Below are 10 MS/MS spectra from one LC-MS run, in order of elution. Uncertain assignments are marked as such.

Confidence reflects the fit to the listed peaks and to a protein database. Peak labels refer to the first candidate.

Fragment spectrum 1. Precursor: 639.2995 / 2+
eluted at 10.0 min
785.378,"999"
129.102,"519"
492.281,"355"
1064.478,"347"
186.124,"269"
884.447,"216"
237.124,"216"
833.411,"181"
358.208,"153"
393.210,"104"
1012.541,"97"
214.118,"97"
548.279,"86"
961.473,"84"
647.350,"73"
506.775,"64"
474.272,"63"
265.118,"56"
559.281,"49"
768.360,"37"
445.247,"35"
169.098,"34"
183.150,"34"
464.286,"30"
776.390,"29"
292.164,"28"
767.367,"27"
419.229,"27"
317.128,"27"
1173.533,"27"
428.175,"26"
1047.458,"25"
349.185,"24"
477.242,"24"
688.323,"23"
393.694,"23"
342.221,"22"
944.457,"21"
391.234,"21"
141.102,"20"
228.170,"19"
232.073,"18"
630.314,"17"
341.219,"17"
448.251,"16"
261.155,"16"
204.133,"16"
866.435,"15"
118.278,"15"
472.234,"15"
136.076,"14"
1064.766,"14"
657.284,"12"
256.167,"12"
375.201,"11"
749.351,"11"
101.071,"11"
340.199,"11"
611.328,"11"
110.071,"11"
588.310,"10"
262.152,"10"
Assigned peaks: 101.071 is imm. Q, 186.124 is a2, 214.118 is b2, 262.152 is y2, 317.128 is b3, 349.185 is y3, 472.234 is y9-H2O++, 477.242 is y4, 548.279 is y5, 630.314 is y6-NH3, 647.350 is y6, 776.390 is y7, 833.411 is y8, 961.473 is y9, 1047.458 is y10-NH3, 1064.478 is y10
Candidate: NVCQGEVAQSSR [99%]
Backbone bonds with an ion: 9 of 11
Organism: Akkermansia muciniphila
Measured neutral mass: 1276.584 Da
Probably mixed in: TYKVPENSPGGK (2+), giving 204.133 is y2, 261.155 is y3, 265.118 is b2, 358.208 is y4, 492.281 is b4, 559.281 is y6, 688.323 is y7, 785.378 is y8, 884.447 is y9, 1012.541 is y10

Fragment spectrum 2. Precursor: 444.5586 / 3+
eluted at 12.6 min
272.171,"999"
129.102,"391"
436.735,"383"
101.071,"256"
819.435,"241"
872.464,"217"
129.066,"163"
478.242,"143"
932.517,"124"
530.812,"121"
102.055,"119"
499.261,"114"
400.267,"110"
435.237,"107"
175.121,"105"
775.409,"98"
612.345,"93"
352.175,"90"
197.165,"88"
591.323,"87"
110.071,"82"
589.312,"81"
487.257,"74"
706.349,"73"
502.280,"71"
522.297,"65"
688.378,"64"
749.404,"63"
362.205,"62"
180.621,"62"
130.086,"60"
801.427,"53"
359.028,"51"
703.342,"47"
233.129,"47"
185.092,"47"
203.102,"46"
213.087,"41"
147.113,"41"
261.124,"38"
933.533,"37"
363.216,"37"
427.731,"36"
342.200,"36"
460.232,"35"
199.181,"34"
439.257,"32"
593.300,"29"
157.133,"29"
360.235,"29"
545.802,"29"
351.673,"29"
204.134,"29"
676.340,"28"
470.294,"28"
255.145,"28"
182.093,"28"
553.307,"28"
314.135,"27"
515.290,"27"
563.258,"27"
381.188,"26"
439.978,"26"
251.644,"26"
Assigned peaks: 101.071 is a2, 102.055 is imm. E, 110.071 is imm. H, 129.066 is b2, 129.102 is y1-H2O, 130.086 is y1-NH3, 147.113 is y1, 204.134 is y2, 362.205 is y4, 427.731 is y8-H2O++, 436.735 is y8++, 487.257 is y9++, 499.261 is y5, 593.300 is y11-H2O++, 612.345 is y6, 775.409 is y7, 872.464 is y8
Candidate: GAETTPYLHGTGK [99%]
Backbone bonds with an ion: 9 of 12
Organism: Akkermansia muciniphila
Measured neutral mass: 1330.654 Da

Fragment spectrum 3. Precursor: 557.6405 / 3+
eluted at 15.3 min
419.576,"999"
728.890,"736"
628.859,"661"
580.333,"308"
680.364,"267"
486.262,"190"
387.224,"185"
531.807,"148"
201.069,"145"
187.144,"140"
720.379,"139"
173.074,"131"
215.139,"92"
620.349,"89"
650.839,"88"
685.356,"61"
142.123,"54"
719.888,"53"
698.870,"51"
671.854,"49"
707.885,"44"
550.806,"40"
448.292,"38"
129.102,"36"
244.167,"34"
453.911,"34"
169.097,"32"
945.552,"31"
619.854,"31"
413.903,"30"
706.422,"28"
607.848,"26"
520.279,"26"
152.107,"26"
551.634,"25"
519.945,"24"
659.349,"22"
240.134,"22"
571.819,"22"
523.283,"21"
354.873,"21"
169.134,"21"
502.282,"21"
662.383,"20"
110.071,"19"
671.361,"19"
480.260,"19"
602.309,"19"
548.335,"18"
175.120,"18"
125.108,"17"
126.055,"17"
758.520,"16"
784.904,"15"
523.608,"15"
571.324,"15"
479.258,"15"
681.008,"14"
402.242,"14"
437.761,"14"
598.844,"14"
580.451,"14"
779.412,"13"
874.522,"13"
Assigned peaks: 110.071 is imm. H, 173.074 is PC-CO internal, 175.120 is y1, 187.144 is a2, 201.069 is PC internal, 215.139 is b2, 453.911 is y11+++, 486.262 is y12+++, 519.945 is y13+++, 520.279 is y13+++ isotope, 531.807 is y8++, 551.634 is precursor-H2O+++, 571.819 is y9-NH3++, 580.333 is y9++, 620.349 is y10-NH3++, 628.859 is y10++, 662.383 is y5, 671.854 is y11-NH3++, 680.364 is y11++, 720.379 is y12-NH3++, 728.890 is y12++, 779.412 is y13++
Candidate: LTPCPPPFRPHRPR [99%]
Backbone bonds with an ion: 8 of 13
Organism: Akkermansia muciniphila
Measured neutral mass: 1669.900 Da

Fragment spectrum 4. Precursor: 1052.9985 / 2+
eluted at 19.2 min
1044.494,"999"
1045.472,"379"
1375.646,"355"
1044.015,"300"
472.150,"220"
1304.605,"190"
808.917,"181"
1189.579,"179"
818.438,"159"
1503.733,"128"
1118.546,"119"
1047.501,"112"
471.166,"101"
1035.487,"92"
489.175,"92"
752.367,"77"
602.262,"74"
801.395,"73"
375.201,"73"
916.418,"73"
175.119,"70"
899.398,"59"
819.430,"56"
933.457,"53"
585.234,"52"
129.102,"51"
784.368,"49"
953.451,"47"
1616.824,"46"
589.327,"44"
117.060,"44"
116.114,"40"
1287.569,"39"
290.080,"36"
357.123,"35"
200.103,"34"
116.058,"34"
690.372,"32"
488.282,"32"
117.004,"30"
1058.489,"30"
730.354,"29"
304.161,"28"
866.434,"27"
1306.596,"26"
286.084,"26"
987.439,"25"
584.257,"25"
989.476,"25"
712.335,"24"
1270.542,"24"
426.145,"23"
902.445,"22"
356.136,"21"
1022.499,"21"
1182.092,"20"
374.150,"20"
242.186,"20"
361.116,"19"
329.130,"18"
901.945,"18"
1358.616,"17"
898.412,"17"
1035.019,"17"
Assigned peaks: 175.119 is y1, 200.103 is b2, 242.186 is LK internal, 286.084 is b3-NH3, 290.080 is CAD internal, 304.161 is y2, 356.136 is b4-H2O, 357.123 is b4-NH3, 361.116 is ACAD internal, 374.150 is b4, 375.201 is y3, 471.166 is b5-H2O, 472.150 is b5-NH3, 488.282 is y4, 489.175 is b5, 584.257 is b6-H2O, 585.234 is b6-NH3, 589.327 is y5, 602.262 is b6, 690.372 is y6, 712.335 is b7-H2O, 730.354 is b7, 752.367 is y14++, 784.368 is b8-NH3, 801.395 is b8, 808.917 is y15++, 818.438 is y7, 866.434 is y16++, 898.412 is b9-H2O, 899.398 is b9-NH3, 901.945 is y17++, 902.445 is y17++ isotope, 916.418 is b9, 933.457 is y8, 953.451 is y18++, 987.439 is b10, 1044.494 is precursor-NH3++, 1047.501 is y9, 1058.489 is b11, 1118.546 is y10, 1189.579 is y11, 1270.542 is b13-NH3, 1287.569 is b13, 1304.605 is y12, 1358.616 is y13-NH3, 1375.646 is y13, 1503.733 is y14, 1616.824 is y15
Candidate: QACADLKADAANDQTTLAER [99%]
Backbone bonds with an ion: 18 of 19
Organism: Akkermansia muciniphila
Measured neutral mass: 2103.982 Da

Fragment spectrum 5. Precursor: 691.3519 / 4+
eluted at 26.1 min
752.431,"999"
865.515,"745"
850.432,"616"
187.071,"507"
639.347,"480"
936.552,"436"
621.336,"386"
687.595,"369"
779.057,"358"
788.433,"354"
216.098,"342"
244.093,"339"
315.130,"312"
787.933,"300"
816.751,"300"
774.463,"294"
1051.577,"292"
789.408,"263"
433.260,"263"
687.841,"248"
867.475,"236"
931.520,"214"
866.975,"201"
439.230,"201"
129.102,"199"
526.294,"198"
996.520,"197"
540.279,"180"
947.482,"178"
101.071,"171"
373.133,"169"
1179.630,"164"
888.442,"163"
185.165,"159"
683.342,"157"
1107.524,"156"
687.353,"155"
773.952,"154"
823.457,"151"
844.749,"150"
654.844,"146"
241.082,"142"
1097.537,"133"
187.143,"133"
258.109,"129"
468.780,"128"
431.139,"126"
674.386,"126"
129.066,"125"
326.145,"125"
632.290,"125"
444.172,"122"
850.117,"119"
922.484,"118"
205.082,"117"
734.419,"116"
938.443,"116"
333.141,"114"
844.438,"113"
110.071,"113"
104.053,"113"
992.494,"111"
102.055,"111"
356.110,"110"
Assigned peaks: 101.071 is imm. Q, 102.055 is imm. E, 104.053 is imm. M, 129.102 is y1-H2O, 216.098 is b2, 674.386 is y5, 789.408 is y6
Candidate: TNTISEREKQDQLLDAMDLEREK [60%] / other [40%]
Measured neutral mass: 2761.378 Da

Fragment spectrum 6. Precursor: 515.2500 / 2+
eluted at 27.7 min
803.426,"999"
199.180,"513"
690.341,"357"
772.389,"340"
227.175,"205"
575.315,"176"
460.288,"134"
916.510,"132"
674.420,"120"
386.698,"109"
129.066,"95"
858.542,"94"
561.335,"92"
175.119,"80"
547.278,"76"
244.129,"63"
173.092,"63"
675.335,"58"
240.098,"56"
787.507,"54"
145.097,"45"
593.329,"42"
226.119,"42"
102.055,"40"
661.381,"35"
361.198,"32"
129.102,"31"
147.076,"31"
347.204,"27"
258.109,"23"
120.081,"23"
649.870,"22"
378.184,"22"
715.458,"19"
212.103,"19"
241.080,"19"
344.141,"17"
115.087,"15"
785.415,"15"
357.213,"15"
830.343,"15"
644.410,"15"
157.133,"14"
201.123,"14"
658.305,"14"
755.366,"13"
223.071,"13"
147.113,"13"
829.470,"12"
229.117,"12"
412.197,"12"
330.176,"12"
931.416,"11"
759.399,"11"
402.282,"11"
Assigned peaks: 102.055 is a1, 175.119 is y1, 240.098 is b2-H2O, 241.080 is b2-NH3, 258.109 is b2, 361.198 is y2, 378.184 is y5-NH3++, 386.698 is y5++, 547.278 is y3, 658.305 is y4-NH3, 675.335 is y4, 755.366 is y5-NH3, 772.389 is y5
Candidate: EQPQWWR [99%]
Backbone bonds with an ion: 5 of 6
Organism: Akkermansia muciniphila
Measured neutral mass: 1028.485 Da
Probably mixed in: TAALLTTALR (2+), giving 173.092 is b2, 244.129 is b3, 357.213 is b4, 460.288 is y4, 561.335 is y5, 674.420 is y6, 787.507 is y7, 858.542 is y8

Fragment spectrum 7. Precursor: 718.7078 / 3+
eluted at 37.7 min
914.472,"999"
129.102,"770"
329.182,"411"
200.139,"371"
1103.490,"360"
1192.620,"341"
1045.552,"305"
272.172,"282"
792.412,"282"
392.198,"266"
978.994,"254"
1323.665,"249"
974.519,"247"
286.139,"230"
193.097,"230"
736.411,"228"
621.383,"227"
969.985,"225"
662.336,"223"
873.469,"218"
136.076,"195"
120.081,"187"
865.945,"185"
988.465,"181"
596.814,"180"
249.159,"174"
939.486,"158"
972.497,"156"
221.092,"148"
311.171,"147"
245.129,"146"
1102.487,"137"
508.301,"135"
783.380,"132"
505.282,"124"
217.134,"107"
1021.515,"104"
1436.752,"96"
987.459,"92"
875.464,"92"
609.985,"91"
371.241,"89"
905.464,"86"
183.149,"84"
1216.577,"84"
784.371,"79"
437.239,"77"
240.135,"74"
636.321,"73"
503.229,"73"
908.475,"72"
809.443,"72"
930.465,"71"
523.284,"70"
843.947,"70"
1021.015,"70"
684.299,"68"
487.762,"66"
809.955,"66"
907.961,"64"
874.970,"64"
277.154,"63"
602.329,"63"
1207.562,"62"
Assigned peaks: 120.081 is imm. F, 129.102 is y1-H2O, 136.076 is imm. Y, 249.159 is a2, 277.154 is b2, 602.329 is y5, 684.299 is b5, 809.443 is y14++, 874.970 is y15++, 939.486 is y16++, 1021.015 is y17++, 1021.515 is y17++ isotope
Candidate: LYEMFMGPLKDVKPWATK [90%]
Backbone bonds with an ion: 6 of 17
Organism: Akkermansia muciniphila
Measured neutral mass: 2153.102 Da
Probably mixed in: AKEPFFLMFATHDIHVPR (3+), giving 200.139 is b2, 272.172 is y2, 329.182 is b3, 371.241 is y3, 508.301 is y4, 621.383 is y5, 736.411 is y6, 873.469 is y7, 974.519 is y8, 1045.552 is y9, 1192.620 is y10, 1323.665 is y11, 1436.752 is y12

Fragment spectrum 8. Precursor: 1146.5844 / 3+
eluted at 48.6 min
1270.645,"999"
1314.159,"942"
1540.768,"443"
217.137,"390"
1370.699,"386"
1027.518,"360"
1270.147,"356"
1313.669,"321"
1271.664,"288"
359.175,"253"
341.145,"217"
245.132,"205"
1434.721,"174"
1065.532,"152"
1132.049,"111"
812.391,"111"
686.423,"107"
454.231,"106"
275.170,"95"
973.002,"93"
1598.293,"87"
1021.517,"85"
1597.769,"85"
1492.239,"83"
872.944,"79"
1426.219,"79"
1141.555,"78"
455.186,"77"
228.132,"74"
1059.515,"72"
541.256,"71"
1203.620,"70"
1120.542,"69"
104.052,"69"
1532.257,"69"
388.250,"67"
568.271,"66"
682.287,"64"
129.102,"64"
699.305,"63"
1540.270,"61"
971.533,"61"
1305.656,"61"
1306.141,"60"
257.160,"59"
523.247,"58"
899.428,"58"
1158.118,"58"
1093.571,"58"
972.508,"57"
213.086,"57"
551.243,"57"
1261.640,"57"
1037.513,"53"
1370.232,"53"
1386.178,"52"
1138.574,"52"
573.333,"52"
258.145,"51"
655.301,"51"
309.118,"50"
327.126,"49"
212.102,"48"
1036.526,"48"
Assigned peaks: 104.052 is imm. M, 129.102 is y1-H2O, 217.137 is a2, 245.132 is b2, 257.160 is y2-H2O, 258.145 is y2-NH3, 275.170 is y2, 327.126 is NPD internal, 341.145 is PDQ internal, 359.175 is b3, 388.250 is y3, 455.186 is NPDQ internal, 541.256 is PDQLS internal, 573.333 is y5, 682.287 is b6-NH3, 686.423 is y6, 699.305 is b6, 812.391 is b7, 899.428 is b8, 971.533 is y9, 972.508 is y17++, 973.002 is y17++ isotope, 1027.518 is y18-H2O++, 1036.526 is y18++, 1261.640 is y22-NH3++, 1270.147 is y22++, 1270.645 is y22++ isotope, 1313.669 is y23++, 1314.159 is y23++ isotope, 1370.232 is y24++, 1540.270 is y27++
Candidate: MINPDQLSPEQIQSIRTWAEEGLDLNAIQK [90%]
Backbone bonds with an ion: 12 of 29
Organism: Akkermansia muciniphila
Measured neutral mass: 3436.731 Da

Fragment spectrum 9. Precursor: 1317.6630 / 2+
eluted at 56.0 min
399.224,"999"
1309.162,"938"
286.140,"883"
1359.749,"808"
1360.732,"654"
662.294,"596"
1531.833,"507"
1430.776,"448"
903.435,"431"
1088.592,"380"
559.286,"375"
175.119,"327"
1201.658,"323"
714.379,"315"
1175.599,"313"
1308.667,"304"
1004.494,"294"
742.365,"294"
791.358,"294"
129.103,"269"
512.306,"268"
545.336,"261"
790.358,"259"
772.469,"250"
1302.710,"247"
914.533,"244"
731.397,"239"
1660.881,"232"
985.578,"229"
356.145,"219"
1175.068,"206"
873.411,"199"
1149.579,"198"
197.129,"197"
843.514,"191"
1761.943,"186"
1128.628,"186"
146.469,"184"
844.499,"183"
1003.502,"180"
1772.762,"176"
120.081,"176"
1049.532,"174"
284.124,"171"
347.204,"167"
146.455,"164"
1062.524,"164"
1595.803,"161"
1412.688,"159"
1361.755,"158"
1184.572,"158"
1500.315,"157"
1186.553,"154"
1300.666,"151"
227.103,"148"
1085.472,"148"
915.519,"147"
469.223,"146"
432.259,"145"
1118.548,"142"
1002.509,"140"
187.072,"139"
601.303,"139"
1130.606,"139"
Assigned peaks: 175.119 is y1, 187.072 is b2, 286.140 is b3, 399.224 is b4, 432.259 is y3, 512.306 is b5, 545.336 is y4, 742.365 is b7, 772.469 is y6, 843.514 is y7, 873.411 is b8, 914.533 is y8, 985.578 is y9, 1004.494 is y19++, 1085.472 is b10-H2O, 1088.592 is y10, 1118.548 is y21++, 1186.553 is b11-H2O, 1201.658 is y11, 1302.710 is y12, 1308.667 is precursor-H2O++, 1309.162 is precursor-NH3++, 1359.749 is y13, 1430.776 is y14, 1531.833 is y15, 1660.881 is y16, 1761.943 is y17
Candidate: DAVLIDDMTETAGTLCAAANILKER [99%]
Backbone bonds with an ion: 21 of 24
Organism: Akkermansia muciniphila
Measured neutral mass: 2633.311 Da

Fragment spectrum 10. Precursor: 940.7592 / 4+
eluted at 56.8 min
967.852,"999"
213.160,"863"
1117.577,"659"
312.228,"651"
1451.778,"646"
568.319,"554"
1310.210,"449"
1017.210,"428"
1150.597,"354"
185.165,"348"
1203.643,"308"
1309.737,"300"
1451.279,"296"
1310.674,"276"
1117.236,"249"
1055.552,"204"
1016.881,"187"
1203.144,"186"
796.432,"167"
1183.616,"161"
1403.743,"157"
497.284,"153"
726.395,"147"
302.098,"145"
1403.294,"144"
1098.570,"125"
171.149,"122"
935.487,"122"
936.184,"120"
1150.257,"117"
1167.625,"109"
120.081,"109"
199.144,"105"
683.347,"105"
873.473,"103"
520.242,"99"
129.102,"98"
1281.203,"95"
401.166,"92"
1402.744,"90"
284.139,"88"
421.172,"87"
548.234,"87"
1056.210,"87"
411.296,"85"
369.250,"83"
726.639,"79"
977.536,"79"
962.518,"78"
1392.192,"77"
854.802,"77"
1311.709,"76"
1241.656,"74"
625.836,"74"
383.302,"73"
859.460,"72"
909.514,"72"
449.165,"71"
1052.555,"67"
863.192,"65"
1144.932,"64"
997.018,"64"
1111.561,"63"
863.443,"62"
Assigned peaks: 120.081 is imm. F, 171.149 is VV-CO internal, 185.165 is a2, 199.144 is VV internal, 213.160 is b2, 284.139 is PW internal, 302.098 is GED internal, 312.228 is b3, 369.250 is LVVG internal, 383.302 is a4, 401.166 is VGED internal, 411.296 is b4, 449.165 is GEDF internal, 497.284 is y4, 568.319 is y5, 625.836 is y11++, 683.347 is y6, 796.432 is y7, 859.460 is b8, 873.473 is y25+++, 909.514 is y8, 967.852 is y27+++, 1016.881 is y28+++, 1017.210 is y28+++ isotope, 1117.236 is y31+++, 1117.577 is y31+++ isotope, 1150.257 is y32+++, 1150.597 is y32+++ isotope, 1203.144 is y22++, 1203.643 is y22++ isotope, 1281.203 is y24++, 1402.744 is y26++, 1451.279 is y27++, 1451.778 is y27++ isotope
Candidate: VLVVGEDFPWGGVTAEVVSRIVAEGFHLLDAPPQR [90%]
Backbone bonds with an ion: 15 of 34
Organism: Akkermansia muciniphila
Measured neutral mass: 3759.008 Da

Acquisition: Sample: Akkermansia muciniphila ATCC BAA-835. Experimental condition: strain: MucT (ATCC BAA-835); material: cells; medium: basal medium; treatment: vehicle control; time: 12 h. Digest: trypsin. Note that the data were acquired on Orbitrap Exploris 480 with HCD fragmentation.